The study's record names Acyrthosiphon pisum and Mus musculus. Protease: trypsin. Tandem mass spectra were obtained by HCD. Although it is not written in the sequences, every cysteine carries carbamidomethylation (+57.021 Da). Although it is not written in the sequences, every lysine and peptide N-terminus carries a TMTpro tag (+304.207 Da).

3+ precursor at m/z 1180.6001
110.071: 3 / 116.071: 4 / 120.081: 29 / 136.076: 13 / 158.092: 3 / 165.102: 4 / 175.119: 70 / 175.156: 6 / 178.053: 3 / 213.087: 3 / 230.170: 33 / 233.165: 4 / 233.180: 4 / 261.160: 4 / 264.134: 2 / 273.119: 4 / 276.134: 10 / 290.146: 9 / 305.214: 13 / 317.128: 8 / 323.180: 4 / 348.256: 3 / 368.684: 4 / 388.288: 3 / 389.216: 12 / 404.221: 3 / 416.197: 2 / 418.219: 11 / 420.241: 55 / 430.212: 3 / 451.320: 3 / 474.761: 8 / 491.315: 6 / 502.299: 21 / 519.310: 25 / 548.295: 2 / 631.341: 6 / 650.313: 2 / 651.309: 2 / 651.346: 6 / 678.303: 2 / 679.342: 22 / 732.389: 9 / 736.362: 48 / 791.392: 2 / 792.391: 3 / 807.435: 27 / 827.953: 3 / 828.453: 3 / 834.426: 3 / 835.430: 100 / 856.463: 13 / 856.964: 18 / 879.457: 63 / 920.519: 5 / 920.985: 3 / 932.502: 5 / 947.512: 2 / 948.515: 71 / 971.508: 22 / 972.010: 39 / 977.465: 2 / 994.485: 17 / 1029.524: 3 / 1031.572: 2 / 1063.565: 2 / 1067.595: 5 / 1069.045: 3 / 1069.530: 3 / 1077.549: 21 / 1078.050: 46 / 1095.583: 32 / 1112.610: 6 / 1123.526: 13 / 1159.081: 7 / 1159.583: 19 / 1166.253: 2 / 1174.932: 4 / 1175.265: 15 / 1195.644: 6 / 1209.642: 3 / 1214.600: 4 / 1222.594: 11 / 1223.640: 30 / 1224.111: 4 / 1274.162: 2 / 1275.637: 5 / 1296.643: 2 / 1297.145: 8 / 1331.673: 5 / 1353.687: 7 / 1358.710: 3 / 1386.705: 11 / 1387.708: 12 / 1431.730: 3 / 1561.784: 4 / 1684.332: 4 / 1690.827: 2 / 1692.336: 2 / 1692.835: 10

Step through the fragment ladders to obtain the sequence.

Precursor at m/z 1180.6001 and 3+, hence neutral mass 3538.778 Da.

y series read C-terminus first; origin at water plus a proton (19.018):
y1 175.119: +156.101 = R
y2 290.146: +115.027 = D
y3 389.216: +99.070 = V
y4 502.299: +113.083 = L/I
y5 631.341: +129.042 = E
y6 732.389: +101.048 = T
y7 879.457: +147.068 = F
y8 994.485: +115.028 = D
y9 1123.526: +129.041 = E
y10 1222.594: +99.068 = V
Last y -> MH+ (whole peptide): 2317.19 = an unassigned stretch

The b series is read from the N-terminus and starts from a proton (1.007):
b1 420.241: +419.234 = D with the terminal +304.21
b2 519.310: +99.069 = V
b3 679.342: +160.032 = C(+57.02)
b4 736.362: +57.020 = G
b5 835.430: +99.068 = V
b6 948.515: +113.085 = L/I
b7 1095.583: +147.068 = F
b8 1223.640: +128.057 = Q
b9 1386.705: +163.065 = Y

From b 1386.705, y 1222.594 and the neutral mass: 931.49 = an unassigned stretch

These singly charged ions give only part of the sequence: DVCGVLFQY(931.49 Da)VEDFTELVDR. Leu and Ile weigh the same, so both are written L.

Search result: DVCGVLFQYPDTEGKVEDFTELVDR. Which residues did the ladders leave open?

PDTEGK[TMTpro] accounts for the 931.49 gap (calc. 931.494).
Whole peptide: calculated 3538.779 Da, measured 3538.778.

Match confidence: confident, 99%
Annotated peaks:
120.081  immonium F
136.076  immonium Y
158.092  y1-NH3
175.119  y1
213.087  internal PD
233.165  internal LF-CO
261.160  internal LF
273.119  y2-NH3
276.134  internal FQ
290.146  y2
305.214  whole tag
317.128  internal VCG
389.216  y3
416.197  internal VCGV
420.241  b1
430.212  internal CGVL
491.315  a2
502.299  y4
519.310  b2
631.341  y5
651.346  a3
679.342  b3
732.389  y6
736.362  b4
807.435  a5
827.953  y11²⁺
828.453  y11²⁺+i
835.430  b5
856.463  y12²⁺
856.964  y12²⁺+i
879.457  y7
920.519  a6
920.985  y13²⁺
932.502  internal PDTEGK
948.515  b6
971.508  y14²⁺
972.010  y14²⁺+i
977.465  y8-NH3
994.485  y8
1067.595  a7
1069.045  y16-NH3²⁺
1077.549  y16²⁺
1078.050  y16²⁺+i
1095.583  b7
1123.526  y9
1159.081  y17²⁺
1159.583  y17²⁺+i
1174.932  prec-NH3³⁺
1175.265  prec-NH3³⁺+i
1195.644  a8
1214.600  y18-NH3²⁺
1222.594  y10
1223.640  b8
1296.643  y19²⁺
1358.710  a9
1386.705  b9
1387.708  b9+i